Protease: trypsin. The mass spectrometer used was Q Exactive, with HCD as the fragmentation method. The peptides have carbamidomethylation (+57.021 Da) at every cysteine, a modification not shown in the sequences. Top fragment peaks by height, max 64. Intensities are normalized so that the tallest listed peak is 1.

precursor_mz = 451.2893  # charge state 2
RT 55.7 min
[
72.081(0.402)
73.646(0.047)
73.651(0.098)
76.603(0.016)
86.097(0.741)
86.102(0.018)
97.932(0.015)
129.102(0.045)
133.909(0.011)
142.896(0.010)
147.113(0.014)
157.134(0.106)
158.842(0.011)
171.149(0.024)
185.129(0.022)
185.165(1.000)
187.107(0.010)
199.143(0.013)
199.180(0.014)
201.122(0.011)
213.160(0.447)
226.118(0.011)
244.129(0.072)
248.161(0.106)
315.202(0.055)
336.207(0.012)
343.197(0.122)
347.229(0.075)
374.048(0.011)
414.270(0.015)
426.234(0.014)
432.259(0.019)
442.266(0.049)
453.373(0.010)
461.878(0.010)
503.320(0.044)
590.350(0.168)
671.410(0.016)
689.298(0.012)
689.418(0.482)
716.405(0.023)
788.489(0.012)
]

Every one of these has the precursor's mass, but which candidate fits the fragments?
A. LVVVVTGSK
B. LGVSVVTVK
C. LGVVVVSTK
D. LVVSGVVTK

D

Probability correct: 99%
Annotated peaks: y1+ 147.113 | y2+ 248.161 | y3+ 347.229 | y5+ 503.320 | y6+ 590.350 | y7+ 689.418 | y8+ 788.489 | b2+ 213.160 | y1-H2O+ 129.102 | y7-H2O+ 671.410 | y7-H2O++ 336.207 | a2+ 185.165 | internal VV-CO 171.149 | internal VS 187.107 | internal VV 199.143 | internal VT 201.122 | internal VSG-H2O 226.118 | internal VSG 244.129 | internal VVSG 343.197 | Imm-V 72.081 | Imm-L/I 86.097